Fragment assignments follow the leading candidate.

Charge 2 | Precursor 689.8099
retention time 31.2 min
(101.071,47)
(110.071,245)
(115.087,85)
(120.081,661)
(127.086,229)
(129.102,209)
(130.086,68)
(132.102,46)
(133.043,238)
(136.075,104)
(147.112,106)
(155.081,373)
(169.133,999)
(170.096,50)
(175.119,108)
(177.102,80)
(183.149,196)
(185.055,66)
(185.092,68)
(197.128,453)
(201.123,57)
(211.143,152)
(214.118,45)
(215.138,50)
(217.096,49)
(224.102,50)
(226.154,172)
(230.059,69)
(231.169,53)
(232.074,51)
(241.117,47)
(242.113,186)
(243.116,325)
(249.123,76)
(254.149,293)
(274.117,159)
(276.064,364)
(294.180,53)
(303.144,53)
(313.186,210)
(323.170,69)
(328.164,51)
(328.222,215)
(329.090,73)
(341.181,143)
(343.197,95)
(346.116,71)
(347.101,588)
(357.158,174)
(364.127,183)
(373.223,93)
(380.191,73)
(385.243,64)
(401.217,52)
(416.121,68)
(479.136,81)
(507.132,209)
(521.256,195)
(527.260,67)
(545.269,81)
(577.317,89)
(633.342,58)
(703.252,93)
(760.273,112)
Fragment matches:
120.081,imm. F
347.101,b3
276.064,b2
254.149,PVG internal
133.043,a1
328.222,y3
507.132,b4
242.113,SGP internal
357.158,C[Carbamidomethyl]PV internal
341.181,SGPV internal
760.273,b7
703.252,b6
479.136,a4
545.269,PVGFSG internal
329.090,b3-H2O
385.243,y4
231.169,y2
401.217,PVGF internal
224.102,SGP-H2O internal
132.102,y1
Plausible peptides: {"C[Carbamidomethyl]DAC[Carbamidomethyl]PVGFSGPVL": 0.99}
Modified residues: carbamidomethylation on C1 and carbamidomethylation on C4; Chemical formula: C59H91N15O19S2; Theoretical neutral mass: 1377.6057 Da; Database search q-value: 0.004; Taxon: Equus caballus; Specificity: one end was not made by the enzyme

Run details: Material from Equus caballus was analysed. Experimental condition: material: synovial fluid; extract: ProteoMiner depleted. Cleaved with trypsin. For these measurements the instrument was Q Exactive.